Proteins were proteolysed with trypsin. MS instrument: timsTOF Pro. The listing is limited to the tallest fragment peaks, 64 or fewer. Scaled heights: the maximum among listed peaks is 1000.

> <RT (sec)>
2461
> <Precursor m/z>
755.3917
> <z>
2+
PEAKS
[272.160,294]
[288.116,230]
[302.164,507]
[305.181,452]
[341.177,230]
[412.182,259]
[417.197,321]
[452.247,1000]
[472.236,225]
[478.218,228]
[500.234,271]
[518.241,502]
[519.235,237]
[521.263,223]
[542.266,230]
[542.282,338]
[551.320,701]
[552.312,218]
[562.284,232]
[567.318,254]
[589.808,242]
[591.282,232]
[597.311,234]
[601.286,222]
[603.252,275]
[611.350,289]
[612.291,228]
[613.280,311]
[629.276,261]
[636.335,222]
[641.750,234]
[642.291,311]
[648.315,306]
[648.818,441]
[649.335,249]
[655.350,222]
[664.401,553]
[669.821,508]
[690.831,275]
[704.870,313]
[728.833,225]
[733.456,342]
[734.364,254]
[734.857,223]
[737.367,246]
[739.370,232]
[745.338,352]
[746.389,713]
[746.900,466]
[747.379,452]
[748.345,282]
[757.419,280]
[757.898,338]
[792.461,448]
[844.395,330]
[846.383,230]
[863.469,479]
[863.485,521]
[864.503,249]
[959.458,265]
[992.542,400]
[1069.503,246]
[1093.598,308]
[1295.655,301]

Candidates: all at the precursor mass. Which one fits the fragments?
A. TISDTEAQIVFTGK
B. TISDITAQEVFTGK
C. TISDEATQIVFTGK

A

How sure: secure, 99%
Matched peaks:
305.18  y3
452.25  y4
551.32  y5
664.40  y6
792.46  y7
863.49  y8
992.54  y9
1093.60  y10
1295.66  y12
648.32  y12^2
704.87  y13^2
417.20  b4
518.24  b5
846.38  b8
959.46  b9
500.23  b5-18
629.28  b6-18
746.39  precursor-18^2
648.82  y12^2+i